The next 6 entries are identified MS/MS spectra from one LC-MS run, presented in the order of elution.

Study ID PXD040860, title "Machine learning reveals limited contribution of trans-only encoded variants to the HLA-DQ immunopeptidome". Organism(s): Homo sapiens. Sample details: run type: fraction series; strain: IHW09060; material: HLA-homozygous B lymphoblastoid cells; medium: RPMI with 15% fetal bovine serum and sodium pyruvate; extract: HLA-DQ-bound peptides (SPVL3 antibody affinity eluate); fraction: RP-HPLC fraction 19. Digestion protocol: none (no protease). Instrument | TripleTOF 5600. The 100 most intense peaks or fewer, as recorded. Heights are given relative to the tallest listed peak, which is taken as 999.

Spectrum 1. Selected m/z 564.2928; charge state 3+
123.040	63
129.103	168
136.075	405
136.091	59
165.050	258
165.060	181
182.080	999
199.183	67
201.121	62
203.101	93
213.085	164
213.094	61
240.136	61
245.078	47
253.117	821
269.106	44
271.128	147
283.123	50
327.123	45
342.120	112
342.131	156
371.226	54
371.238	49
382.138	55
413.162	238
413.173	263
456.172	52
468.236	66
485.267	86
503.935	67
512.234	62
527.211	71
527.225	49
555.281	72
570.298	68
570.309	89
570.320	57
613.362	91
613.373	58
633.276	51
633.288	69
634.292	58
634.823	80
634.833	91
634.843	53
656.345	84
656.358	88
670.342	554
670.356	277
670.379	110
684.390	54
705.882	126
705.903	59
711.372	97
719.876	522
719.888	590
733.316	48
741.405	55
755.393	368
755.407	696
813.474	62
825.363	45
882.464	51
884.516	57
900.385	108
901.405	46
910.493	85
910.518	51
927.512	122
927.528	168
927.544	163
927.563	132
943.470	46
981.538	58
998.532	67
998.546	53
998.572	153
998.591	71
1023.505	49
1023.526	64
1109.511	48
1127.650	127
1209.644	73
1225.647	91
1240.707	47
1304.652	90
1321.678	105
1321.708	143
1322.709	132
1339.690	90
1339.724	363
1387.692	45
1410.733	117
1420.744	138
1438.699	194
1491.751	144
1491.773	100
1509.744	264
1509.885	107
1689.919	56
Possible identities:
#1 KELNKSINPDEAVAY [99%]
Precursor mass error: -0.5 ppm
Explained intensity: 40%
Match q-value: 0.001
Residues the ladder does not order: K1-L3, S6-I7, P9-D10
Identified fragments: 136.08 imm(Y); 182.08 y_1; 240.14 b_2-H2O; 253.12 y_2; 327.12 internal NPD; 342.13 internal PDE; 371.23 b_3; 413.16 internal PDEA; 456.17 internal NPDE; 468.24 b_4-NH3; 485.27 b_4; 512.23 internal PDEAV; 570.31 b_10 2+; 613.36 b_5; 634.82 b_11 2+; 670.34 b_12 2+; 711.37 b_13-NH3 2+; 719.88 b_13 2+; 755.39 b_14 2+; 813.47 b_7; 910.49 b_8-NH3; 927.53 b_8; 1321.68 b_12-H2O; 1339.69 b_12; 1420.74 b_13-H2O; 1491.77 b_14-H2O

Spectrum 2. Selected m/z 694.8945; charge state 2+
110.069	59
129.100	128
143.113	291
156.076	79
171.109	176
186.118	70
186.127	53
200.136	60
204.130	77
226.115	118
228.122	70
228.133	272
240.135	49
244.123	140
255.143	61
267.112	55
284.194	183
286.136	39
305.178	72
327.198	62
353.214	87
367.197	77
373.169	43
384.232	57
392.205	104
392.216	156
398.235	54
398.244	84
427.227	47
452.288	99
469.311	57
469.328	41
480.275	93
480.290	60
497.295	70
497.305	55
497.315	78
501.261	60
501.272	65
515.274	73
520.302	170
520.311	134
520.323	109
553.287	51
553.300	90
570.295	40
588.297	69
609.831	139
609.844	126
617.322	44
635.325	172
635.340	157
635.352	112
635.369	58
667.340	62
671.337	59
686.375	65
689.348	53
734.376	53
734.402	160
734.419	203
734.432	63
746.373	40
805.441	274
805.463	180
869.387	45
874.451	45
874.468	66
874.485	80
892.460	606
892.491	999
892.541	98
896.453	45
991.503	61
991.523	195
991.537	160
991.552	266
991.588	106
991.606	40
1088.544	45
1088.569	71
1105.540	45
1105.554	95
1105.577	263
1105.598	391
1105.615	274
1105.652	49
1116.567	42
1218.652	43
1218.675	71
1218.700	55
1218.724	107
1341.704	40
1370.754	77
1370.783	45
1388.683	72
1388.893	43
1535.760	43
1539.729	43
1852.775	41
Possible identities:
#1 GILNVSAVDKSTGK [99%]
Precursor mass error: +5.3 ppm
Explained intensity: 35%
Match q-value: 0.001
Organism: Homo sapiens
Residues the ladder does not order: G1-I2, G13-K14
Identified fragments: 129.10 y_1-H2O; 143.11 a_2; 171.11 b_2; 186.13 y_2-H2O; 204.13 y_2; 284.19 b_3; 286.14 internal AVD; 305.18 y_3; 327.20 internal LNV; 373.17 internal SAVD; 392.22 y_4; 398.24 b_4; 469.31 a_5; 480.28 b_5-NH3; 497.31 b_5; 520.31 y_5; 553.30 y_11 2+; 609.84 y_12 2+; 617.32 y_6-H2O; 635.34 y_6; 686.38 prec-NH3 2+; 734.40 y_7; 805.44 y_8; 874.47 y_9-H2O; 892.46 y_9; 991.54 y_10; 1088.57 y_11-NH3; 1105.58 y_11; 1218.68 y_12

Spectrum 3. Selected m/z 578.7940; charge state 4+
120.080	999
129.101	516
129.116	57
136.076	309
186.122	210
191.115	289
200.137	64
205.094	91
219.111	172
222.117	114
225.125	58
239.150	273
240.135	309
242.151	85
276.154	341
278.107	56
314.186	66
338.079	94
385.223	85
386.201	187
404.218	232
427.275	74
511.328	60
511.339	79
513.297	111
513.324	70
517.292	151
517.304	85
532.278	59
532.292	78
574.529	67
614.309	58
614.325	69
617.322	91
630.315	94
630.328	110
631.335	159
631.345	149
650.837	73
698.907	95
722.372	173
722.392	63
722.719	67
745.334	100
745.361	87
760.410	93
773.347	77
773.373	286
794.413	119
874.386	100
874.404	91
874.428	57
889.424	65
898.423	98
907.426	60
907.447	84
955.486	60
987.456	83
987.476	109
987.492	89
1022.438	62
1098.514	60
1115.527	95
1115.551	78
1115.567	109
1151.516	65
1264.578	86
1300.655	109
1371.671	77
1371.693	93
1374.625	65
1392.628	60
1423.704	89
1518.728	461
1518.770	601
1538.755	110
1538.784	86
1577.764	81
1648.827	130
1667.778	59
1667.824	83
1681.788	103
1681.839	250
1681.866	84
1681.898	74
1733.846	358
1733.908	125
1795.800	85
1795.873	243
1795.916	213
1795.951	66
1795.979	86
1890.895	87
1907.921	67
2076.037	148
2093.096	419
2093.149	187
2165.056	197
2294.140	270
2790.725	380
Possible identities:
#1 FAGKQLEDGRTLSDYNIQKE [99%]
Precursor mass error: +1.1 ppm
Explained intensity: 38%
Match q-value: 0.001
Residues the ladder does not order: F1-A2, G3-K4, G9-D14, I17-Q18
Identified fragments: 120.08 imm(F); 129.12 imm(R); 136.08 imm(Y); 191.12 a_2; 219.11 b_2; 276.15 y_2; 314.19 b_6-H2O 2+; 385.22 internal AGKQ; 386.20 y_3-H2O; 404.22 b_4; 517.30 y_4; 532.29 b_5; 574.53 prec-NH3 4+; 614.31 y_5-NH3; 631.35 y_5; 722.37 b_19 3+; 722.72 b_19 3+ M+1; 794.41 y_6; 889.42 b_8; 898.42 b_16 2+; 1423.70 y_12; 1518.77 b_14; 1538.76 y_13; 1667.78 y_14; 1681.84 b_15; 1795.87 b_16; 1890.90 b_17-H2O; 2076.04 y_18-H2O; 2165.06 b_19

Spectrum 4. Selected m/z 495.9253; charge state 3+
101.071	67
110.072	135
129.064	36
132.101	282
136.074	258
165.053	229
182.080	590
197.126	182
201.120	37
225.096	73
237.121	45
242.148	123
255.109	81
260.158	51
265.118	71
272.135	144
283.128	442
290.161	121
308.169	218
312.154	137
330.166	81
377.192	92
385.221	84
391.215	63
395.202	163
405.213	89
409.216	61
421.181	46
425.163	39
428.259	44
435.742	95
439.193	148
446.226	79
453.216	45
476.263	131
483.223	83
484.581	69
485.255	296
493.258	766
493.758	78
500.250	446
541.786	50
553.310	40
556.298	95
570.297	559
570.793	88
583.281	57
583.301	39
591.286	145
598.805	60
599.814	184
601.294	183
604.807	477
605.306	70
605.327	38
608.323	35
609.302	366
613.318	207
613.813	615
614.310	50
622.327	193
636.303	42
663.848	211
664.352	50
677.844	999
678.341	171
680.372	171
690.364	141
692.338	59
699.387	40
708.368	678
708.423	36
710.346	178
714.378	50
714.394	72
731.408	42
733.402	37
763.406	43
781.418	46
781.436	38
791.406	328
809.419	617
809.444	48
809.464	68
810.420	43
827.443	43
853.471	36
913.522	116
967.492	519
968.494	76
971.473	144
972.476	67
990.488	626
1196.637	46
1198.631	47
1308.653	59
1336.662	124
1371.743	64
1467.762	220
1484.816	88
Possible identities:
#1 RDIDTLRDPGSQL [99%]
Precursor mass error: -2.9 ppm
Explained intensity: 42%
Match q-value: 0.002
Organism: Homo sapiens
Residues the ladder does not order: R1-D2
Identified fragments: 101.07 imm(Q); 132.10 y_1; 242.15 y_2-H2O; 255.11 b_2-NH3; 260.16 y_2; 272.14 b_2; 330.17 y_3-NH3; 385.22 b_3; 435.74 b_7 2+; 483.22 b_4-NH3; 485.26 y_9-NH3 2+; 493.26 b_8 2+; 493.76 b_8 2+ M+1; 500.25 b_4; 541.79 b_9 2+; 570.30 b_10 2+; 570.79 b_10 2+ M+1; 583.28 b_5-H2O; 598.81 y_11-H2O 2+; 601.29 b_5; 604.81 b_11-H2O 2+; 605.31 b_11-H2O 2+ M+1; 613.81 b_11 2+; 614.31 b_11 2+ M+1; 677.84 b_12 2+; 678.34 b_12 2+ M+1; 714.38 b_6; 853.47 b_7-NH3; 967.49 b_8-H2O; 968.49 b_8-H2O M+1; 1196.64 y_11-H2O; 1336.66 b_12-H2O

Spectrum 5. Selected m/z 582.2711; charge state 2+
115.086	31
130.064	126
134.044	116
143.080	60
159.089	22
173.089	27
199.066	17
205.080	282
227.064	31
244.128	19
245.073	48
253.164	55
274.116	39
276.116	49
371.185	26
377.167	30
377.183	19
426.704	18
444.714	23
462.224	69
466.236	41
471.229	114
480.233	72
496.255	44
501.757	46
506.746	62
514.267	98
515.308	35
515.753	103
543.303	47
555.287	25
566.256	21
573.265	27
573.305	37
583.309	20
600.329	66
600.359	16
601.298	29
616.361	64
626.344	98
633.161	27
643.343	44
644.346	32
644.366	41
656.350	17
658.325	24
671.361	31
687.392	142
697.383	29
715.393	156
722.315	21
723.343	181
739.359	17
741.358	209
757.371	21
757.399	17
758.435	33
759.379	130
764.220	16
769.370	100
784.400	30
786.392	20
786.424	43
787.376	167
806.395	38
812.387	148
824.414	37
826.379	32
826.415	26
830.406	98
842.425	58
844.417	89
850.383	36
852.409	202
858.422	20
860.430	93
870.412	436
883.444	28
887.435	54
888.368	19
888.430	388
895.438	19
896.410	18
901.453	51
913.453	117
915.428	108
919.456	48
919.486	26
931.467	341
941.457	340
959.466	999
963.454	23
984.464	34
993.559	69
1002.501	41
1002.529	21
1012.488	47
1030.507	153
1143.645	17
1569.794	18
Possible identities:
#1 EDLRSWTAAD [99%]
Precursor mass error: +1.9 ppm
Explained intensity: 60%
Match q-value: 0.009
Residues the ladder does not order: E1-D2
Identified fragments: 115.09 internal AA-CO; 134.04 y_1; 143.08 internal AA; 159.09 imm(W); 173.09 internal TA; 205.08 y_2; 227.06 b_2-H2O; 244.13 internal TAA; 245.07 b_2; 274.12 internal SW; 276.12 y_3; 377.17 y_4; 444.71 b_7 2+; 471.23 b_8-H2O 2+; 480.23 b_8 2+; 496.26 b_4-H2O; 506.75 b_9-H2O 2+; 514.27 b_4; 515.75 b_9 2+; 543.30 internal LRSW; 573.27 prec-H2O 2+; 573.31 a_5; 601.30 b_5; 759.38 a_6; 769.37 b_6-H2O; 787.38 b_6; 806.40 y_7; 860.43 a_7; 870.41 b_7-H2O; 888.43 b_7; 901.45 y_8-H2O; 919.46 y_8; 931.47 a_8; 941.46 b_8-H2O; 959.47 b_8; 1002.50 a_9; 1012.49 b_9-H2O; 1030.51 b_9

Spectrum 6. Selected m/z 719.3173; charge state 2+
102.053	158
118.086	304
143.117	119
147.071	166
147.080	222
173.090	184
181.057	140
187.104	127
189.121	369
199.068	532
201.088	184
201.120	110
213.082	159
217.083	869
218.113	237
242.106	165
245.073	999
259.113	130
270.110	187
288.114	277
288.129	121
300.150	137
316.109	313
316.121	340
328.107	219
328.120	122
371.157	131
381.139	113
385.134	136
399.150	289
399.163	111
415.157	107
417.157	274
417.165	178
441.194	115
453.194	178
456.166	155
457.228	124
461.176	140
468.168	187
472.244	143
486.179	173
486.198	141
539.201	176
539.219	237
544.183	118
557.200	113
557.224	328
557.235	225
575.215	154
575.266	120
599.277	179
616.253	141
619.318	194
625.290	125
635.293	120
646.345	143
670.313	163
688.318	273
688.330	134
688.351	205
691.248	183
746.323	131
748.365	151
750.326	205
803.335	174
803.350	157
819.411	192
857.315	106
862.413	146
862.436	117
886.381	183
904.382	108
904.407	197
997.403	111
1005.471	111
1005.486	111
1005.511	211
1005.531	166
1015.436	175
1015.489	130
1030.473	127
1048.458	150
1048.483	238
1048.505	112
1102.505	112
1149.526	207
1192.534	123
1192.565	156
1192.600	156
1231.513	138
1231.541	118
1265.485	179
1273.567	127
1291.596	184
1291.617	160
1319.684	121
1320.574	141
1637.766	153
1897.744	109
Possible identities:
#1 DEATSALDTESEAV [99%]
Precursor mass error: +3.2 ppm
Explained intensity: 35%
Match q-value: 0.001
Organism: Homo sapiens
Residues the ladder does not order: D1-E2, S5-A6, E10-E12
Identified fragments: 102.05 imm(E); 118.09 y_1; 189.12 y_2; 217.08 a_2; 245.07 b_2; 288.11 a_3; 300.15 y_3-H2O; 316.11 b_3; 399.15 b_4-H2O; 417.16 internal ESEA; 417.17 b_4; 486.18 b_5-H2O; 557.22 b_6-H2O; 575.22 b_6; 635.29 y_6; 670.31 b_7-H2O; 688.32 b_7; 750.33 y_7; 803.34 b_8; 886.38 b_9-H2O; 904.38 b_9; 1015.44 b_10-H2O; 1231.51 b_12-H2O; 1320.57 b_13